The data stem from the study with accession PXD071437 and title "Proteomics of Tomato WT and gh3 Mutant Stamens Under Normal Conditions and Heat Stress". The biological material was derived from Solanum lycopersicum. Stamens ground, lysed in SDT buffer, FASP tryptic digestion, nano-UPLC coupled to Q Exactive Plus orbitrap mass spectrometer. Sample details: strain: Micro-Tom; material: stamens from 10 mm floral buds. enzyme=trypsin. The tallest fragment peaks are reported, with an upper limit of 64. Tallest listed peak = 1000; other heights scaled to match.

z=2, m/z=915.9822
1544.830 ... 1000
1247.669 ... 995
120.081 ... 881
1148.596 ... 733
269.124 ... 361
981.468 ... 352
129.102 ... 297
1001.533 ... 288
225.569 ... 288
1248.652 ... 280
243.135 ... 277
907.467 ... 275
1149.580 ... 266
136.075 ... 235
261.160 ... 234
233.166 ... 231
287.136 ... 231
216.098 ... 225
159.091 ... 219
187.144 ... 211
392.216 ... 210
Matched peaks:
1544.830: y14
1247.669: y11
120.081: Imm-F
1148.596: y10
269.124: b3-H2O
1001.533: y9
243.135: int. EI
907.467: parent-NH3²⁺
261.160: int. FI
233.166: int. FI-CO
287.136: b3
216.098: b2
Match: QSAPSIVFIDEIDAIGR, high
Modifications: none | Intensity explained: 71% | Protein: AAA+ ATPase domain-containing protein (A0A3Q7INF5) | Residues: 419-435 | Organism: Solanum lycopersicum | Order not fixed by the main ion series: Q1-S2, P4-I6, I9-R17